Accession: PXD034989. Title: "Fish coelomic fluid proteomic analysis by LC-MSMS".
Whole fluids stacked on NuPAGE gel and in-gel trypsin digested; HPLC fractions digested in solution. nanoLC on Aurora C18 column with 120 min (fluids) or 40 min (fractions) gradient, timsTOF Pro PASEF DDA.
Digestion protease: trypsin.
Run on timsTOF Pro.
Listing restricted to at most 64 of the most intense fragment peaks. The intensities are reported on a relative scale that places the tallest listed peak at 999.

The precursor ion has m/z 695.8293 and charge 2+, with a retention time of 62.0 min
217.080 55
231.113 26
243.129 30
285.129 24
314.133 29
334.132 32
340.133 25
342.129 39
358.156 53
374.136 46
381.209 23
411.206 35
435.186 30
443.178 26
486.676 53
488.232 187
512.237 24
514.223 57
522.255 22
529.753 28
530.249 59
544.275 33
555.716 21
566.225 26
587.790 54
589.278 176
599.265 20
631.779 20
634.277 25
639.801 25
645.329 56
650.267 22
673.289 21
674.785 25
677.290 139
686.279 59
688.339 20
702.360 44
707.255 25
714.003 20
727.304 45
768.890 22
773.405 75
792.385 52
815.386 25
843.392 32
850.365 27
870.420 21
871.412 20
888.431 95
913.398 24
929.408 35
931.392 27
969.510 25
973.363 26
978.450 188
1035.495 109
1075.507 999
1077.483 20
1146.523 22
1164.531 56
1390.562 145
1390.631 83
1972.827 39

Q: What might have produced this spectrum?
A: TDVPGEFTYFSK
Estimated confidence: 0.99

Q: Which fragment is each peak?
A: y3 at 381.21 | y4 at 544.28 | y5 at 645.33 | y6 at 792.39 | y8 at 978.45 | y9 at 1075.51 | y10^2 at 587.79 | b2 at 217.08 | b6 at 599.27 | y9-17^2 at 529.75 | int GEFT at 435.19
Likely co-fragmented peptide: DIEFDAITPDEK (2+, m/z 696.83): y4 at 488.23 | y5 at 589.28 | y6 at 702.36 | y7 at 773.41 | y8 at 888.43 | y9 at 1035.50 | y10 at 1164.53